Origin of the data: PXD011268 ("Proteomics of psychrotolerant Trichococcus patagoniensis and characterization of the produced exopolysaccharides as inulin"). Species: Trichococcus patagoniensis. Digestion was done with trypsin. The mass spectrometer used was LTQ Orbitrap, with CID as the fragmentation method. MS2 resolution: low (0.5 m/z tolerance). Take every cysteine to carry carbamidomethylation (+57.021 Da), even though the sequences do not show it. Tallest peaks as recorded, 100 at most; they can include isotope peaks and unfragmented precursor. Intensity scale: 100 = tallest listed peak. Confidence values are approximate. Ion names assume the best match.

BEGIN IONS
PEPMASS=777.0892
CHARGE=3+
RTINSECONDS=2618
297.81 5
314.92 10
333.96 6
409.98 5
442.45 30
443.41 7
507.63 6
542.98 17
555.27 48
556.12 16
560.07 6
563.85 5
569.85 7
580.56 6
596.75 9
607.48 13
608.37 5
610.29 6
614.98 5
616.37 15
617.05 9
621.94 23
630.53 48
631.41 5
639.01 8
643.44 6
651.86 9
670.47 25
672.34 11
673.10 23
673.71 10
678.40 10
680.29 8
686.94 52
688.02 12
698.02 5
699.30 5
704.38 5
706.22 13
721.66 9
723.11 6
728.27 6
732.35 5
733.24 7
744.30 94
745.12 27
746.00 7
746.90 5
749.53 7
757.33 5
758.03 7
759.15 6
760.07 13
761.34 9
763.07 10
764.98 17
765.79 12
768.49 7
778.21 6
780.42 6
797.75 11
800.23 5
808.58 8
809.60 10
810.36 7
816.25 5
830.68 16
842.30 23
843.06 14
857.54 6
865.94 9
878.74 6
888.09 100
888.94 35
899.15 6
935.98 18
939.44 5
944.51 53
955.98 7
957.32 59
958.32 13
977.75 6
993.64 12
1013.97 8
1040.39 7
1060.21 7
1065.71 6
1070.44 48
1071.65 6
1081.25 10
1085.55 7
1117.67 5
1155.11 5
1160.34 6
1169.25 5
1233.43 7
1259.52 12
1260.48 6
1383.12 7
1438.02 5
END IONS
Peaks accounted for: 555.27 = y5, 670.47 = y6 +D, 842.30 = y8 +AT, 957.32 = y9 +D, 1070.44 = y10 +I, 672.34 = y17^3, 314.92 = b3 +ANE, 542.98 = b5 +ID, 699.30 = b6 +R, 1160.34 = b9 +KWF, 1259.52 = b10 +V, 630.53 = b10^2, 686.94 = b11^2 +I, 744.30 = b12^2 +D, 830.68 = b14^2 +AT, 888.09 = b15^2 +D, 944.51 = b16^2 +I, 939.44 = y9-18, 556.12 = y5+i, 958.32 = y9+i, 1260.48 = b10+i
Proposed sequence: ANEIDRKWFVIDATDIPLGR
Confidence: 99%
Modifications: none
Elemental formula: C105H165N29O31
Mass error: +9.9 ppm
Matched intensity: 48%
Bond coverage: 10 of 19
Protein: Large ribosomal subunit protein uL13 (rplM, A0A2T5IHD5)
Location: 9-28
Order taken from the database: A1-E3, I4-D5, K7-F9, A13-T14, P17-R20